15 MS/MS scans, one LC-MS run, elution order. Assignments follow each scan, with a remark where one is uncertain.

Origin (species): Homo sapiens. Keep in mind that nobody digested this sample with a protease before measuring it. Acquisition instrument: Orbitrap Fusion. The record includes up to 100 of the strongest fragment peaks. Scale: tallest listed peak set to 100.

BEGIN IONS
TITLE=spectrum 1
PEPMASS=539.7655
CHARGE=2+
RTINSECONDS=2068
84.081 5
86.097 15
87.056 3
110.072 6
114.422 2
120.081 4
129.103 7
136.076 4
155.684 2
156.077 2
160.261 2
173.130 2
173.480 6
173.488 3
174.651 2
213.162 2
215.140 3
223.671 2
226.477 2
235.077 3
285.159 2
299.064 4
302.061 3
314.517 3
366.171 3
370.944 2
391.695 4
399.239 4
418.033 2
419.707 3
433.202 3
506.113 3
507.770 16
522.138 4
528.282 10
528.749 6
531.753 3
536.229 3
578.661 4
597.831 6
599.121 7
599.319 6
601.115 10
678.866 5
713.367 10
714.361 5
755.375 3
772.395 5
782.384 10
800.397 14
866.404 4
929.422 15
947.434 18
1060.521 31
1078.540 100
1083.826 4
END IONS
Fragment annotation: 366.171 -> y3, 399.239 -> b3, 528.282 -> b4, 599.319 -> b5, 713.367 -> b6, 800.397 -> b7, 947.434 -> b8, 215.140 -> y2-CH4SO, 782.384 -> b7-H2O, 391.695 -> b7-H2O++, 929.422 -> b8-H2O, 507.770 -> parent-CH4SO++, 86.097 -> Imm-L/I, 87.056 -> Imm-N
ID: RLEEANSM[Oxidation]L
Posterior probability: 0.99
Error: +3.7 ppm
Protein match: Rho-associated protein kinase 1 (ROCK1, Q13464)
Taxon: Homo sapiens

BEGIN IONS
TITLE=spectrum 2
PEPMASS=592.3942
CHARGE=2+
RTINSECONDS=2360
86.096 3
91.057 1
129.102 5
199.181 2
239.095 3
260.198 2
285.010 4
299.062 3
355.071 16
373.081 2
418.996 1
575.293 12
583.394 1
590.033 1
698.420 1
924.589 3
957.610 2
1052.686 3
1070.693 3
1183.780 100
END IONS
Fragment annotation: 260.198 -> y2, 957.610 -> y8, 1070.693 -> y9, 924.589 -> b8, 1052.686 -> b9, 199.181 -> a2, 1183.780 -> parent, 86.096 -> Imm-L/I
ID: ILDKQKVVKL
Posterior probability: 0.90
Error: +3.3 ppm

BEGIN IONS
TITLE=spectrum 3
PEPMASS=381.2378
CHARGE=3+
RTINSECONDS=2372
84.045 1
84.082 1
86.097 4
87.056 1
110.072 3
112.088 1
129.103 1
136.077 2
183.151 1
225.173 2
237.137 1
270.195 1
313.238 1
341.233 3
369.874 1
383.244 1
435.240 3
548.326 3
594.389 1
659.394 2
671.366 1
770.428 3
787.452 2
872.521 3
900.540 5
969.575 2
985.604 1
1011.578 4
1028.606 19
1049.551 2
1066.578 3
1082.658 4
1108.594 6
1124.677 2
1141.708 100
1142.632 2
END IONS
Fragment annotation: no assignments
ID: no peptide assigned

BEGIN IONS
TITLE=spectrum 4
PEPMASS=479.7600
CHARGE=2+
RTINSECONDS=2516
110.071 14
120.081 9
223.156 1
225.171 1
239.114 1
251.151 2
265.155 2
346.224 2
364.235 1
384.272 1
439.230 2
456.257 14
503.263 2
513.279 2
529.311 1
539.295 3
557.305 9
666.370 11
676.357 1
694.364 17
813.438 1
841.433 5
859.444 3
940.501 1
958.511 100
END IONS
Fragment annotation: 265.155 -> y2, 503.263 -> y4, 456.257 -> b4, 557.305 -> b5, 694.364 -> b6, 841.433 -> b7, 439.230 -> b4-NH3, 539.295 -> b5-H2O, 676.357 -> b6-H2O, 529.311 -> a5, 666.370 -> a6, 813.438 -> a7, 958.511 -> parent, 110.071 -> Imm-H, 120.081 -> Imm-F
ID: RLADTHFV
Posterior probability: 0.99
Error: +2.3 ppm
Protein match: DNA-directed RNA polymerase III subunit RPC3 (POLR3C, Q9BUI4)
Taxon: Homo sapiens

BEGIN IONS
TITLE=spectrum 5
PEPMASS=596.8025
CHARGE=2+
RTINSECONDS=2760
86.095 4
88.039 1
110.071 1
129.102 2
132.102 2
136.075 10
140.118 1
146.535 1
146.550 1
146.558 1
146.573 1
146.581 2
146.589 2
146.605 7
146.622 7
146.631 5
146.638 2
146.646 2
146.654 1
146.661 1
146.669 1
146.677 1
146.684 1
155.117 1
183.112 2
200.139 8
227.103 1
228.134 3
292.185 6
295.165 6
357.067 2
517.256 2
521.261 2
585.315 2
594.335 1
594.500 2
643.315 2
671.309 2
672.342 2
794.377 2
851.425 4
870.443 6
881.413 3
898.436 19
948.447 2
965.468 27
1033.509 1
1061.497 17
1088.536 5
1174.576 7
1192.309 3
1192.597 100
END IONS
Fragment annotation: 132.102 -> y1, 295.165 -> y2, 521.261 -> y4, 851.425 -> y7, 965.468 -> y8, 228.134 -> b2, 585.315 -> b5, 672.342 -> b6, 898.436 -> b8, 1061.497 -> b9, 948.447 -> y8-NH3, 881.413 -> b8-NH3, 200.139 -> a2, 870.443 -> a8, 1033.509 -> a9, 1192.597 -> parent, 86.095 -> Imm-L/I, 136.075 -> Imm-Y
ID: NLNSRSPEYL
Posterior probability: 0.99
Error: +1.7 ppm
Protein match: Cullin-3 (CUL3, Q13618)
Taxon: Homo sapiens

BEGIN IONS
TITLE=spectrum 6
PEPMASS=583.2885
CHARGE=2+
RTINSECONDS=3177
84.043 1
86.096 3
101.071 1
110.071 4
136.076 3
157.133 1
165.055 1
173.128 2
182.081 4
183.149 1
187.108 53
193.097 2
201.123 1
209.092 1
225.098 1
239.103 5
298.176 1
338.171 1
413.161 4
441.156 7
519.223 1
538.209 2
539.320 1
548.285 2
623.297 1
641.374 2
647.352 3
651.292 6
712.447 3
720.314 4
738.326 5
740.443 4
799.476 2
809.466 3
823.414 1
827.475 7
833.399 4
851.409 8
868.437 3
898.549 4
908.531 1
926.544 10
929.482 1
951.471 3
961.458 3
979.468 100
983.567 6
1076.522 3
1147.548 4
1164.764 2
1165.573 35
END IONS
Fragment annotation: 187.108 -> y2, 441.156 -> b4, 538.209 -> b5, 651.292 -> b6, 738.326 -> b7, 851.409 -> b8, 979.468 -> b9, 1076.522 -> b10, 720.314 -> b7-H2O, 833.399 -> b8-H2O, 961.458 -> b9-H2O, 413.161 -> a4, 623.297 -> a6, 823.414 -> a8, 951.471 -> a9, 1165.573 -> parent, 173.128 -> int. IS-CO, 201.123 -> int. IS, 298.176 -> int. PIS, 539.320 -> int. PISLQ, 84.043 -> Imm-Q-NH3, 86.096 -> Imm-L/I, 101.071 -> Imm-Q, 110.071 -> Imm-H
ID: GMDHPISLQPA
Posterior probability: 0.99
Error: +2.3 ppm
Protein match: RNA-binding motif, single-stranded-interacting protein 2 (RBMS2, Q15434)
Taxon: Homo sapiens
Probable co-eluting peptide: ALSRVNVSVGY, 2+, precursor 582.82. Ions: 182.081 -> y1, 239.103 -> y2, 338.171 -> y3, 641.374 -> b6, 740.443 -> b7, 827.475 -> b8, 926.544 -> b9, 983.567 -> b10

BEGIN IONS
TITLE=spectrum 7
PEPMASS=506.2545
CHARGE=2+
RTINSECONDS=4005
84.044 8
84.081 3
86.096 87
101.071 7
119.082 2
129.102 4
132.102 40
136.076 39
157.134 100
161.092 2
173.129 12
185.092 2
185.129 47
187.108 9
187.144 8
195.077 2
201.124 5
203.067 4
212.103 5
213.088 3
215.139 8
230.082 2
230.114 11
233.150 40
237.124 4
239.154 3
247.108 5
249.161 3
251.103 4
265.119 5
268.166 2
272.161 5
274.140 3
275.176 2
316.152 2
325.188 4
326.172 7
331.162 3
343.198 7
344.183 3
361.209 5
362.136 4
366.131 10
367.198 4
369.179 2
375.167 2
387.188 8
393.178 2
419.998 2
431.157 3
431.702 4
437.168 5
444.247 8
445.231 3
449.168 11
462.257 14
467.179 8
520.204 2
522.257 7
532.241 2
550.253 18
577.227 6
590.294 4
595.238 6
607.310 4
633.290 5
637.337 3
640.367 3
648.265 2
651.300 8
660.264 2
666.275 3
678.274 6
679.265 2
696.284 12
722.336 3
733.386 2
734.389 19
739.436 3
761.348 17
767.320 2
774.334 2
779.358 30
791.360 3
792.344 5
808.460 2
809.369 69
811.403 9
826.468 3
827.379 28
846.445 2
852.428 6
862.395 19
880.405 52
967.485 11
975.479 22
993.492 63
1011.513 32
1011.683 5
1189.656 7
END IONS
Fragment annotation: 132.102 -> y1, 233.150 -> y2, 361.209 -> y3, 462.257 -> y4, 827.379 -> y7, 185.129 -> b2, 272.161 -> b3, 387.188 -> b4, 550.253 -> b5, 651.300 -> b6, 779.358 -> b7, 880.405 -> b8, 215.139 -> y2-H2O, 343.198 -> y3-H2O, 344.183 -> y3-NH3, 444.247 -> y4-H2O, 445.231 -> y4-NH3, 607.310 -> y5-H2O, 722.336 -> y6-H2O, 809.369 -> y7-H2O, 369.179 -> b4-H2O, 532.241 -> b5-H2O, 633.290 -> b6-H2O, 761.348 -> b7-H2O, 862.395 -> b8-H2O, 157.134 -> a2, 522.257 -> a5, 173.129 -> int. IS-CO, 201.124 -> int. IS, 203.067 -> int. SD, 212.103 -> int. TQ-H2O, 230.114 -> int. TQ, 237.124 -> int. YT-CO, 247.108 -> int. YT-H2O, 265.119 -> int. YT, 316.152 -> int. ISD, 331.162 -> int. TQT, 366.131 -> int. SDY, 375.167 -> int. YTQ-H2O, 393.178 -> int. YTQ, 467.179 -> int. SDYT, 84.044 -> Imm-Q-NH3, 86.096 -> Imm-L/I, 101.071 -> Imm-Q, 136.076 -> Imm-Y
ID: AISDYTQTL
Posterior probability: 0.99
Error: +2.4 ppm

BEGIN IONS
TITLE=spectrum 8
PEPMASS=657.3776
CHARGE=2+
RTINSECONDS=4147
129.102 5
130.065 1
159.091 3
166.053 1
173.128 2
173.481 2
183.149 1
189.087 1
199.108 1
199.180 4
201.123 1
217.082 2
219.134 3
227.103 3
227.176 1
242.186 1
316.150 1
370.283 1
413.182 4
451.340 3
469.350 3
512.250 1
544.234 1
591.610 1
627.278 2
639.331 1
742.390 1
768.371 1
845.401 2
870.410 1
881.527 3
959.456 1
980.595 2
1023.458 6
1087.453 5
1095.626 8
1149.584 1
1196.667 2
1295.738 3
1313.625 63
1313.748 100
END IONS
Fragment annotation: 219.134 -> y2, 845.401 -> y7, 242.186 -> b2, 370.283 -> b3, 469.350 -> b4, 881.527 -> b7, 980.595 -> b8, 1095.626 -> b9, 1196.667 -> b10, 201.123 -> y2-H2O, 316.150 -> y3-H2O, 451.340 -> b4-H2O, 1313.748 -> parent, 159.091 -> Imm-W
ID: KLKVPEWVDTV
Posterior probability: 0.90
Error: +1.2 ppm
Protein match: Small ribosomal subunit protein eS19 (RPS19, P39019)
Taxon: Homo sapiens

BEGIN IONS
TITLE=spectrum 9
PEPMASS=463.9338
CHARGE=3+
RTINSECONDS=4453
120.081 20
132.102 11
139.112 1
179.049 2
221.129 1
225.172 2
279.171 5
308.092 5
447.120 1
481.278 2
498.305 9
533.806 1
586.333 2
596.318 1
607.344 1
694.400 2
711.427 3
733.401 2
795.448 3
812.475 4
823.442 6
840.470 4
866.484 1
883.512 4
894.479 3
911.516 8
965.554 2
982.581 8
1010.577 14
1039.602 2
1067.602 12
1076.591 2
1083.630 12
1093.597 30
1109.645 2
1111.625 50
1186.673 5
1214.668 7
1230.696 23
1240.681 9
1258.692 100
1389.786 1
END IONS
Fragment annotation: 132.102 -> y1, 279.171 -> y2, 498.305 -> b4, 711.427 -> b6, 840.470 -> b7, 911.516 -> b8, 1010.577 -> b9, 1111.625 -> b10, 1258.692 -> b11, 481.278 -> b4-NH3, 694.400 -> b6-NH3, 823.442 -> b7-NH3, 894.479 -> b8-NH3, 1240.681 -> b11-H2O, 812.475 -> a7, 883.512 -> a8, 982.581 -> a9, 1083.630 -> a10, 1230.696 -> a11, 1389.786 -> parent, 120.081 -> Imm-F
ID: RLIDGREAVTFL
Posterior probability: 0.99
Error: +1.4 ppm
Protein match: Dihydrolipoyllysine-residue succinyltransferase component of 2-oxoglutarate dehydrogenase complex, mitochondrial (DLST, P36957)
Taxon: Homo sapiens

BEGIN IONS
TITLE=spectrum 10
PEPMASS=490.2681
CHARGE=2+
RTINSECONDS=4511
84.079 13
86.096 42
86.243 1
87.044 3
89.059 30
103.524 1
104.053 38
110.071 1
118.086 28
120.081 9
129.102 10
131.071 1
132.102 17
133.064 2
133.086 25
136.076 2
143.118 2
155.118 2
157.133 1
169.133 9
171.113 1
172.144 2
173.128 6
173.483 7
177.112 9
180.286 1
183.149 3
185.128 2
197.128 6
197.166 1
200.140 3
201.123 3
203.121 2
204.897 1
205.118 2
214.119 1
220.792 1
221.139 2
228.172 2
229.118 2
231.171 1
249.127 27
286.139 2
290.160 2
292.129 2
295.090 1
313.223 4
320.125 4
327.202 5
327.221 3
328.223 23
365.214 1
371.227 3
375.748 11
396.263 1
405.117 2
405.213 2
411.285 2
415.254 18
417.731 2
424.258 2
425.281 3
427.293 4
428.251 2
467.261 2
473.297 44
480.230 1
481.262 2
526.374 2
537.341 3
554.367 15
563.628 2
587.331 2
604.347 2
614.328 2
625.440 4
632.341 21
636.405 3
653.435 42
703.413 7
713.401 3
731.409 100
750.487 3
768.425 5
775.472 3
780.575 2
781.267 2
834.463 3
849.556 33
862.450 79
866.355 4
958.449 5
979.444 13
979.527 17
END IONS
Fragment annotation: 118.086 -> y1, 249.127 -> y2, 200.140 -> b2, 313.223 -> b3, 428.251 -> b4, 632.341 -> b6, 731.409 -> b7, 862.450 -> b8, 467.261 -> b5-H2O, 614.328 -> b6-H2O, 713.401 -> b7-H2O, 172.144 -> a2, 604.347 -> a6, 703.413 -> a7, 481.262 -> parent-H2O++, 979.527 -> parent, 157.133 -> int. AL-CO, 185.128 -> int. AL, 201.123 -> int. LD-CO, 229.118 -> int. LD, 286.139 -> int. LDG, 320.125 -> int. DGF, 86.096 -> Imm-L/I, 104.053 -> Imm-M, 120.081 -> Imm-F
ID: KALDGFVMV
Posterior probability: 0.99
Error: +0.8 ppm
Protein match: Hypoxia-inducible factor 1-alpha (HIF1A, Q16665)
Taxon: Homo sapiens
Probable co-eluting peptide: KVVNIVPVI, 2+, precursor 490.83. Ions: 132.102 -> y1, 228.172 -> b2, 231.171 -> y2, 328.223 -> y3, 427.293 -> y4, 554.367 -> b5, 653.435 -> b6, 750.487 -> b7, 849.556 -> b8

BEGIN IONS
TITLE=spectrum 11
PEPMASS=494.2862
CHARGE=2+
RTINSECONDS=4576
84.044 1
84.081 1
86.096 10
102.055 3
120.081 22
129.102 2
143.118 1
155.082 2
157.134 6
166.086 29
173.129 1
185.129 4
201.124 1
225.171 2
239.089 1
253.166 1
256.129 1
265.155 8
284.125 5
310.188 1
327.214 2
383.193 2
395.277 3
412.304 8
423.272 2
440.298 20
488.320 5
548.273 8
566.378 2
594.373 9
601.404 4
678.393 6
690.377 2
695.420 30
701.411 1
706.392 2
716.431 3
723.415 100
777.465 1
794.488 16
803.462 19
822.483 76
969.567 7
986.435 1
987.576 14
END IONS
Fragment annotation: 166.086 -> y1, 265.155 -> y2, 548.273 -> y5, 327.214 -> b3, 440.298 -> b4, 594.373 -> b6, 723.415 -> b7, 822.483 -> b8, 253.166 -> b2-NH3, 310.188 -> b3-NH3, 423.272 -> b4-NH3, 706.392 -> b7-NH3, 412.304 -> a4, 566.378 -> a6, 695.420 -> a7, 794.488 -> a8, 155.082 -> int. PG, 284.125 -> int. PGE, 383.193 -> int. PGEV, 84.044 -> Imm-E-H2O, 86.096 -> Imm-L/I, 102.055 -> Imm-E, 120.081 -> Imm-F
ID: RLGLPGEVF
Posterior probability: 0.99
Error: +3.0 ppm
Protein match: Zinc finger protein ZIC 2 (ZIC2, O95409)
Taxon: Homo sapiens

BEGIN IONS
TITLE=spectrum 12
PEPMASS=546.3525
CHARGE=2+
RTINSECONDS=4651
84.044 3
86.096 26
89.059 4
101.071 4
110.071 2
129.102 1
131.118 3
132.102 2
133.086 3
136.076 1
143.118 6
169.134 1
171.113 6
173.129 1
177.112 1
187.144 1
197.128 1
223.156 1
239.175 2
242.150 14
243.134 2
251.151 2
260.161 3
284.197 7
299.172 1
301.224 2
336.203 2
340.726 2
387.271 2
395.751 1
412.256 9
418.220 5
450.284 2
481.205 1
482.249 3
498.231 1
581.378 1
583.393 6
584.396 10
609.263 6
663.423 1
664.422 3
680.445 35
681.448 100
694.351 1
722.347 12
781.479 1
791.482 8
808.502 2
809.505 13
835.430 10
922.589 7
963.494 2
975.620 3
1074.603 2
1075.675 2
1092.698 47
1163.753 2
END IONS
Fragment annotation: 387.271 -> y3, 583.393 -> y5, 680.445 -> y6, 340.726 -> y6++, 808.502 -> y7, 171.113 -> b2, 284.197 -> b3, 412.256 -> b4, 663.423 -> y6-NH3, 791.482 -> y7-NH3, 143.118 -> a2, 450.284 -> int. PPVR, 84.044 -> Imm-Q-NH3, 86.096 -> Imm-L/I, 101.071 -> Imm-Q
ID: GLLQPPVRIV
Posterior probability: 0.99
Error: +3.8 ppm
Protein match: Cell division cycle and apoptosis regulator protein 1 (CCAR1, Q8IX12)
Taxon: Homo sapiens

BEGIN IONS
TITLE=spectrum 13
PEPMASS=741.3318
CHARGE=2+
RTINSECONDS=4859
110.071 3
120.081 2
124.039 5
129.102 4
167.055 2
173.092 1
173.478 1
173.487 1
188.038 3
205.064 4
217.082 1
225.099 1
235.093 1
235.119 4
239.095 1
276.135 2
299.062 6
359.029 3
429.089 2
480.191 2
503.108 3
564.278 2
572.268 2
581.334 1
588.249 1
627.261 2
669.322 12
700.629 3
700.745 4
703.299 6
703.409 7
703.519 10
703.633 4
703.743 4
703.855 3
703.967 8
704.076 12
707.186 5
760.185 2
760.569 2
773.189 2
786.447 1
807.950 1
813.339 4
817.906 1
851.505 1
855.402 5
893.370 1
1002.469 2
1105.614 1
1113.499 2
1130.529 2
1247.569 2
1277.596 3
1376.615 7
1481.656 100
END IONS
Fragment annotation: 235.093 -> y2, 572.268 -> y5, 669.322 -> y6, 855.402 -> y7, 1002.469 -> y8, 1130.529 -> y9, 1277.596 -> y10, 205.064 -> b2, 480.191 -> b4, 627.261 -> b5, 813.339 -> b6, 1247.569 -> b10, 1376.615 -> b11, 217.082 -> y2-H2O, 1113.499 -> y9-NH3, 893.370 -> b7-NH3, 1481.656 -> parent, 564.278 -> int. PHSIE, 110.071 -> Imm-H, 120.081 -> Imm-F
ID: GM[Oxidation]FQFWPHSIES
Posterior probability: 0.99
Error: +3.0 ppm
Protein match: Exostosin-2 (EXT2, Q93063)
Taxon: Homo sapiens

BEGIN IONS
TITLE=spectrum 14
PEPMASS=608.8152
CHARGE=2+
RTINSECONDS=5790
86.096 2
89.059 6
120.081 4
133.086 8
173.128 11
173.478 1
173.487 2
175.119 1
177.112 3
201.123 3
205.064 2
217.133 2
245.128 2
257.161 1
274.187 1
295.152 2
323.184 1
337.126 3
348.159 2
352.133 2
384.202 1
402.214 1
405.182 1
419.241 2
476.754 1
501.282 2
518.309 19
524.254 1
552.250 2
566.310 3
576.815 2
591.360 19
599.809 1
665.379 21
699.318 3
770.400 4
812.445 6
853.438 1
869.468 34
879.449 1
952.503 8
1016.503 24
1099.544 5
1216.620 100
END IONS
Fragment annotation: 274.187 -> y2, 518.309 -> y4, 665.379 -> y5, 812.445 -> y6, 869.468 -> y7, 1016.503 -> y8, 201.123 -> b2, 348.159 -> b3, 405.182 -> b4, 552.250 -> b5, 699.318 -> b6, 1099.544 -> b9, 257.161 -> y2-NH3, 501.282 -> y4-NH3, 952.503 -> y8-CH4SO, 173.128 -> a2, 524.254 -> a5, 576.815 -> parent-CH4SO++, 599.809 -> parent-H2O++, 1216.620 -> parent, 205.064 -> int. M[Oxidation]G, 217.133 -> int. FP-CO, 245.128 -> int. FP, 352.133 -> int. M[Oxidation]GF, 86.096 -> Imm-L/I, 120.081 -> Imm-F
ID: SLM[Oxidation]GFFPFRV
Posterior probability: 0.99
Error: +3.9 ppm
Protein match: Little elongation complex subunit 2 (ICE2, Q659A1)
Taxon: Homo sapiens

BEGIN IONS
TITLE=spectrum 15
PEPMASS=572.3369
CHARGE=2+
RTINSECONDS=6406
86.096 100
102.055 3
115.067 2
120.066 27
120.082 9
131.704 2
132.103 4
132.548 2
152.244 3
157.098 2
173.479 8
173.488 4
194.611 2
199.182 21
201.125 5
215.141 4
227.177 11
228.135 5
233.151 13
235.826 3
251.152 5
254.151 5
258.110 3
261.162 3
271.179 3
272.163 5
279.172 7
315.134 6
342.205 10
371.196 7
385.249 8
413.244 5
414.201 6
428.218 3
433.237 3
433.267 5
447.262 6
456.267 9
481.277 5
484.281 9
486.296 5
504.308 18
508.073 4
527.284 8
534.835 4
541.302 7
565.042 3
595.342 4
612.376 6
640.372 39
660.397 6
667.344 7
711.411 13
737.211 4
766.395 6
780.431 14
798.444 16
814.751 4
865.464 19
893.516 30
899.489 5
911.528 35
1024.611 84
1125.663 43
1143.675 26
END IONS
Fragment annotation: 120.066 -> y1, 233.151 -> y2, 433.267 -> y4, 504.308 -> y5, 660.397 -> y7, 227.177 -> b2, 342.205 -> b3, 413.244 -> b4, 484.281 -> b5, 541.302 -> b6, 640.372 -> b7, 711.411 -> b8, 798.444 -> b9, 911.528 -> b10, 1024.611 -> b11, 102.055 -> y1-H2O, 215.141 -> y2-H2O, 486.296 -> y5-H2O, 899.489 -> y10-H2O, 780.431 -> b9-H2O, 893.516 -> b10-H2O, 199.182 -> a2, 385.249 -> a4, 612.376 -> a7, 1143.675 -> parent, 157.098 -> int. GV, 201.125 -> int. SL, 228.135 -> int. AGV, 254.151 -> int. ASL-H2O, 258.110 -> int. DAA, 272.163 -> int. ASL, 315.134 -> int. DAAG, 371.196 -> int. LDAA, 86.096 -> Imm-L/I
ID: LLDAAGVASLLT
Posterior probability: 0.99
Error: +4.0 ppm
Protein match: 60 kDa heat shock protein, mitochondrial (HSPD1, P10809)
Taxon: Homo sapiens